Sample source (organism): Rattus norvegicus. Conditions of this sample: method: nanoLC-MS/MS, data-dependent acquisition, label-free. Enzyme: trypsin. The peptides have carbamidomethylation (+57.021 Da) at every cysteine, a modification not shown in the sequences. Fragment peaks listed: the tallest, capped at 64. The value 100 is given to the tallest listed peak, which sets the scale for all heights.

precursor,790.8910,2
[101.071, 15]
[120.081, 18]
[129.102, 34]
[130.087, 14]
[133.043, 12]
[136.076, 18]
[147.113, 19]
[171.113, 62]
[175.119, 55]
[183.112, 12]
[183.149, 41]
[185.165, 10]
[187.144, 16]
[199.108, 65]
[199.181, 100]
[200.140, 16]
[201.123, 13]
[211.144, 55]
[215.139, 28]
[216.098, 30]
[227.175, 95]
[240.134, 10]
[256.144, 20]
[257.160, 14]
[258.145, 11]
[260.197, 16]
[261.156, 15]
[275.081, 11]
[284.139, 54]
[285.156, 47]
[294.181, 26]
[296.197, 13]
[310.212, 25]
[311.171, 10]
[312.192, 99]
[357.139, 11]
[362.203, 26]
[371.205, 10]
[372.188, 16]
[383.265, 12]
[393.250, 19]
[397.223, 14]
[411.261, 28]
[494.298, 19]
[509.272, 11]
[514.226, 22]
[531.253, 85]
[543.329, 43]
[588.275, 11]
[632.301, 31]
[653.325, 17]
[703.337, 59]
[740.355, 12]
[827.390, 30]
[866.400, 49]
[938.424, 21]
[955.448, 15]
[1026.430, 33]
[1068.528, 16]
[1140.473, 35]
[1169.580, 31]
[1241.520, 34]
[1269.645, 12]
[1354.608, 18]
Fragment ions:
- 175.119: y1 +R
- 531.253: y5
- 632.301: y6 +T
- 703.337: y7 +A
- 866.400: y8 +Y
- 1026.430: y9 +C
- 1140.473: y10 +N
- 1241.520: y11 +T
- 1354.608: y12 +L
- 227.175: b2 +LL
- 514.226: y5-NH3
- 199.181: a2
- 357.139: int(PSGD)
- 133.043: immonium C(cam)
- 136.076: immonium Y
Plausible peptides: {"LLLTNCYATPSGDR": "99%"}
Modifications: only the fixed ones; Elemental formula: C67H109N19O23S; Calculated mass: 1579.7664 Da; Matched intensity: 36%; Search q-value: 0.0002; Measured neutral mass: 1579.767 Da